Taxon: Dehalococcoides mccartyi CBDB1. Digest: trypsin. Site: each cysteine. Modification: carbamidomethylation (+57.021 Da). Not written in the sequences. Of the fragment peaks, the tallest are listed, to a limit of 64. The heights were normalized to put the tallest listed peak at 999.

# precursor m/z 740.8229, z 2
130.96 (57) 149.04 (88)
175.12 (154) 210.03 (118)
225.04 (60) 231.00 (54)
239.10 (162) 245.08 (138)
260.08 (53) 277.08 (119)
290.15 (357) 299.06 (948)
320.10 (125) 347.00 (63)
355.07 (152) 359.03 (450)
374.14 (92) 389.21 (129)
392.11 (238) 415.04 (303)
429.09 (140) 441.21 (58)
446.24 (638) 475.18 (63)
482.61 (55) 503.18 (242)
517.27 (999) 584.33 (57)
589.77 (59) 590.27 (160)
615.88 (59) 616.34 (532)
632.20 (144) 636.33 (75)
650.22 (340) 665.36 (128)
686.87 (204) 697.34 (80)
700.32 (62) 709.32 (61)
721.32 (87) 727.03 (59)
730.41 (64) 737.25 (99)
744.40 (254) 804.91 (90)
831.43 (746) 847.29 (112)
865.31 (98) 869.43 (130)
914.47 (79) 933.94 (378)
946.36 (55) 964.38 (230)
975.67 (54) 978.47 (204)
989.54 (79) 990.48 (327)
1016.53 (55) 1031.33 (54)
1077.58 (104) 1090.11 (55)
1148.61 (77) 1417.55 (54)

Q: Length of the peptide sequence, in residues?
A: 13 residues.

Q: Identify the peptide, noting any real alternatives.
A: (pyro)-QFDEM(ox)SQVAGVDR
Certainty: 0.99

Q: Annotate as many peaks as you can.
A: {"y5": 517.27, "y8": 831.43, "y4": 446.24, "y6": 616.34, "y2": 290.15, "b5": 650.22, "y7": 744.40, "b4": 503.18, "internal-DEM(ox)": 392.11, "b8": 964.38, "y9": 978.47, "y1": 175.12, "b5-H2O": 632.20, "internal-DE": 245.08, "y3": 389.21, "internal-EM(ox)": 277.08, "b7-H2O": 847.29, "b6": 737.25, "b7": 865.31, "b3": 374.14, "y9-CH4SO": 914.47, "a4": 475.18, "b8-H2O": 946.36}

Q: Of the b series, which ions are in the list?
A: b3, b4, b5, b6, b7 and b8.

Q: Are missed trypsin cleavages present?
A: Missed sites: 0.